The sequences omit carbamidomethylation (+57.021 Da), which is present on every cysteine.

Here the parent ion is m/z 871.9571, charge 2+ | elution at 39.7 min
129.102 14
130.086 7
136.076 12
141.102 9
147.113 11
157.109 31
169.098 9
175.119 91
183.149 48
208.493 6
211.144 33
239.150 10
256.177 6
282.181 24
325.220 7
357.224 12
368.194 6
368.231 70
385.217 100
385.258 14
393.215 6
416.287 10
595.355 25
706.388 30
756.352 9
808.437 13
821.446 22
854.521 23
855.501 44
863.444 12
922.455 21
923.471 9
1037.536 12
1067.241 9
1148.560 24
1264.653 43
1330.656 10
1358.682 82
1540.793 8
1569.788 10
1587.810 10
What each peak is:
175.119	y1
385.258	y3
706.388	y6
922.455	y8
1148.560	y10
256.177	b2
385.217	b3
595.355	b5
821.446	b7
1037.536	b9
1358.682	b12
157.109	y1-H2O
368.231	y3-NH3
1569.788	y14-NH3
239.150	b2-NH3
368.194	b3-NH3
357.224	a3
1330.656	a12
863.444	prec-NH3²⁺
141.102	int AP-CO
169.098	int AP
183.149	int PL-CO
211.144	int PL
282.181	int APL
136.076	Y immonium
Plausible peptides:
* RVEPLPESEYSAPLR (99%)
Mods: none | Monoisotopic mass: 1741.8999 Da | Mass error: -0.1 ppm | Intensity explained: 76% | Bond coverage: 7 of 14 | Protein: Phosphoglycerol transferase I (mdoB, Q8XB59) | Protein positions: 522-536 | Neutral mass: 1741.900 Da

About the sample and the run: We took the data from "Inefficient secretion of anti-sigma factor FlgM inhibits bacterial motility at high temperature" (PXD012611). The specimen is from Escherichia coli. Sample conditions: run type: fraction series; material: cells; pool: peptides of all growth temperatures (37°C and 42°C); extract: high pH reversed-phase peptide fraction. Proteolysis was carried out with trypsin. Which instrument? Q Exactive.